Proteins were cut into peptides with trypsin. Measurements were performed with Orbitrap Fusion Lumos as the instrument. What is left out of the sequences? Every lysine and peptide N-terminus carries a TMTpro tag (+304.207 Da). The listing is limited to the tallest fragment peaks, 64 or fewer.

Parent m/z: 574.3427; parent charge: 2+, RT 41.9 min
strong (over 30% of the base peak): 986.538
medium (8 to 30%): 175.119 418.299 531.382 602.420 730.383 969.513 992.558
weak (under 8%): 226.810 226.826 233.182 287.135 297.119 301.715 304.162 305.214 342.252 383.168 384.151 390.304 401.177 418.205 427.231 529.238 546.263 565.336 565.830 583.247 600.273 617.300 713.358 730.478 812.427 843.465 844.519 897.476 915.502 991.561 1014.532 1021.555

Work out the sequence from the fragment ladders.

A neutral mass of 1146.671 Da follows from the precursor at m/z 574.3427 with charge 2+.

y ladder from the C-terminus, baseline water + proton = 19.018:
y1 175.119: +156.101 = R
y2 304.162: +129.043 = E
y3 418.205: +114.043 = N
y4 546.263: +128.058 = Q
y5 617.300: +71.037 = A
y6 730.383: +113.083 = L/I
What is left from the last y ion to MH+: 417.30 = L/I with the terminal +304.21

Stepping through the b ions from the N-terminus, beginning from a proton (1.007):
b1 418.299: +417.292 = L/I with the terminal +304.21
b2 531.382: +113.083 = L/I
b3 602.420: +71.038 = A
b4 730.478: +128.058 = Q
b5 844.519: +114.041 = N
From the last b ion up to MH+ less water: 285.15 = a gap consistent with E + R, or V + W

With a calculated mass of 1146.668 Da, IIAQNER is the matched peptide. The steps do not tell L from I, so the letters chosen there are not shown by the ladders.

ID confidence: 99%
Ion assignments:
y1: 175.119
y2-17: 287.135
y2: 304.162
tag ion: 305.214
a1: 390.304
y3-17: 401.177
y3: 418.205
b1: 418.299
internal IAQN: 427.231
y4-17: 529.238
b2: 531.382
y4: 546.263
parent-18^2: 565.336
parent-17^2: 565.830
y5-17: 600.273
b3: 602.420
y5: 617.300
y6-17: 713.358
y6: 730.383
b4: 730.478
b5: 844.519